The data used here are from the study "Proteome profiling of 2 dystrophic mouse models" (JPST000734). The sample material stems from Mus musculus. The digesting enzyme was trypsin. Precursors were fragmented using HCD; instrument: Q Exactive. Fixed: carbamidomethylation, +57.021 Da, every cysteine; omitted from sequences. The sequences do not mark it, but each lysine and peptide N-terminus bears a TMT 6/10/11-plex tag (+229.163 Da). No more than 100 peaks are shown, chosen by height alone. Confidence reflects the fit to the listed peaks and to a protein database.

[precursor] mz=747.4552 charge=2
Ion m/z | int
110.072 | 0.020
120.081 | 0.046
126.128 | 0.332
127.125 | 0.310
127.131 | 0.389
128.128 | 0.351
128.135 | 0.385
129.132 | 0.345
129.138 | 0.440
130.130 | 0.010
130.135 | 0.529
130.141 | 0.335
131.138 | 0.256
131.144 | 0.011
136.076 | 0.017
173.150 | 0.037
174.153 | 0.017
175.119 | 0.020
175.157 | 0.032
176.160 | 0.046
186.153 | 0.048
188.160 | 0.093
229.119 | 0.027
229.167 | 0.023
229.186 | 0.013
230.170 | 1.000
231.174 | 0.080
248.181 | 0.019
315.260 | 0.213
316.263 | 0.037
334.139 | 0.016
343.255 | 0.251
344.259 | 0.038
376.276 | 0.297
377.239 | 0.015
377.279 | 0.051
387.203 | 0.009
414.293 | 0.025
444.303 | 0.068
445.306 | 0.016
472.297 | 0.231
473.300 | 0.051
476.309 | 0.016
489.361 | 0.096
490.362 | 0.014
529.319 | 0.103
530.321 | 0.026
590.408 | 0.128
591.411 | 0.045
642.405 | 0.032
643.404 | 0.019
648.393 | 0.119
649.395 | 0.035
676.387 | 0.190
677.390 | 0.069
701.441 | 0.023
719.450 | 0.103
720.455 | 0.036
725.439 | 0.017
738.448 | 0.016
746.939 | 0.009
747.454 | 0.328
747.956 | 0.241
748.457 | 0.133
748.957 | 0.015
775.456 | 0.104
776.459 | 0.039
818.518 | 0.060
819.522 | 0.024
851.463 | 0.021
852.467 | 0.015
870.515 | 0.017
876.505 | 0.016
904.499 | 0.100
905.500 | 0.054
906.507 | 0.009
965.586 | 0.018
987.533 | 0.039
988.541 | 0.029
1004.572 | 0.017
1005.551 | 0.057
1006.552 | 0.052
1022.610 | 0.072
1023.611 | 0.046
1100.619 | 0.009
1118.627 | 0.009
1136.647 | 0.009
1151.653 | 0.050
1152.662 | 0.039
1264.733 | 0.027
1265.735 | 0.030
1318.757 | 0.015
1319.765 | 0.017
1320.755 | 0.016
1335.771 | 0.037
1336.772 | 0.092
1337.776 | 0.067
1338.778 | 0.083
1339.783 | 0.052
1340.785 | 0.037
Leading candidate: IEGFVETLK (confidence 0.99)
Mass error: +3.5 ppm; Explained intensity: 89%; Backbone bonds with an ion: 8 of 8; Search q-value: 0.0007; Source protein: Translation initiation factor eIF2B subunit beta (Eif2b2, Q99LD9); Location: 15-23; Protein's organism: Mus musculus; Observed mass: 1492.896 Da
Identified fragments: 230.170 -> intact tag, 130.135 -> tag reporter, 129.138 -> tag reporter, 127.131 -> tag reporter, 128.135 -> tag reporter, 128.128 -> tag reporter, 129.132 -> tag reporter, 130.141 -> tag reporter, 126.128 -> tag reporter, 747.454 -> precursor^2, 127.125 -> tag reporter, 376.276 -> y1, 131.138 -> tag reporter, 343.255 -> b1, 747.956 -> precursor^2 M+1, 472.297 -> b2, 315.260 -> a1, 676.387 -> b4, 748.457 -> precursor^2 M+2, 590.408 -> y3, 648.393 -> a4, 775.456 -> b5, 529.319 -> b3, 719.450 -> y4, 904.499 -> b6, 489.361 -> y2, 231.174 -> intact tag M+1, 1022.610 -> y7, 677.390 -> b4 M+1, 444.303 -> a2, 818.518 -> y5, 1005.551 -> b7, 905.500 -> b6 M+1, 1006.552 -> b7 M+1, 473.300 -> b2 M+1, 377.279 -> y1 M+1, 1151.653 -> y8, 120.081 -> imm. F, 1023.611 -> y7 M+1, 591.411 -> y3 M+1, 1152.662 -> y8 M+1, 776.459 -> b5 M+1, 987.533 -> b7-H2O, 344.259 -> b1 M+1, 316.263 -> a1 M+1, 720.455 -> y4 M+1, 649.395 -> a4 M+1, 988.541 -> b7-H2O M+1, 229.119 -> int. VE, 530.321 -> b3 M+1, 819.522 -> y5 M+1, 701.441 -> y4-H2O, 965.586 -> y6, 334.139 -> int. EGF, 445.306 -> a2 M+1, 738.448 -> precursor-H2O^2, 876.505 -> a6, 748.957 -> precursor^2 M+3, 490.362 -> y2 M+1, 131.144 -> tag reporter, 130.130 -> tag reporter, 1118.627 -> b8, 1100.619 -> b8-H2O, 906.507 -> b6 M+2